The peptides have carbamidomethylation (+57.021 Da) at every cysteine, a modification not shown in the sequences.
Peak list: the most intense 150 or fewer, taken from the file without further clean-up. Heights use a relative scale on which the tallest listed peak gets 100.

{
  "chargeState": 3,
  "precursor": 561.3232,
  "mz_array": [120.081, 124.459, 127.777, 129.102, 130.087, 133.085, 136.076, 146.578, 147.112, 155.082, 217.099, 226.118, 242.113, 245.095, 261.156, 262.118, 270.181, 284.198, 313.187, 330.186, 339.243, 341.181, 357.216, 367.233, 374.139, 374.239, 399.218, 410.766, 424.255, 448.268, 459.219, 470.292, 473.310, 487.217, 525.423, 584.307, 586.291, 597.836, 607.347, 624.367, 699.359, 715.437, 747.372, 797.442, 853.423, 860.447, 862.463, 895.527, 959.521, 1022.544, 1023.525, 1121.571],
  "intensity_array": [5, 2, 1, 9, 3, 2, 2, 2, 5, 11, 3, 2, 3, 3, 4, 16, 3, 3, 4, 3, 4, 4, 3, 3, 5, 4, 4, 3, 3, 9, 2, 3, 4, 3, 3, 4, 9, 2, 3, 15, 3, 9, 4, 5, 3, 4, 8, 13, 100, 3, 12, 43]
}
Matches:
1. IGIVSPGVPM(+15.99)EIVLNK	0.99
Chemical formula: C76H132N18O22S
Monoisotopic mass: 1680.9484 Da
Error: -0.4 ppm
Matched intensity: 59%
Cleavages seen: 10 of 15
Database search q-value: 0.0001
Protein: Hypoxia up-regulated protein 1 (LOC113508064, A0A7E5X2D5)
Taxon: Trichoplusia ni
Ion assignments: y1 147.112; y2 261.156; y3 374.239; y4 473.310; y6 715.437; y7 862.463; y8 959.521; b3 284.198; b5 470.292; b7 624.367; y1-H2O 129.102; y1-NH3 130.087; y3-NH3 357.216; y8-CH4SO 895.527; y11-H2O++ 597.836; int PG 155.082; int PM(+15.99)-CO 217.099; int SPG 242.113; int PM(+15.99) 245.095; int GIV 270.181; int VSPG 341.181; int PM(+15.99)E 374.139; int PM(+15.99)EIV 586.291

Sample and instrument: Organisms in this study: Spodoptera frugiperda and Trichoplusia ni. Sample details: strain: High Five; material: cells; extract: tryptic peptides, high pH reversed-phase prefractionated; method: MaxQuant Andromeda peak list, HCD FTMS. Enzymatic digestion was performed using trypsin. Multiply charged fragments may be listed at their singly charged m/z, since the data were charge-deconvoluted.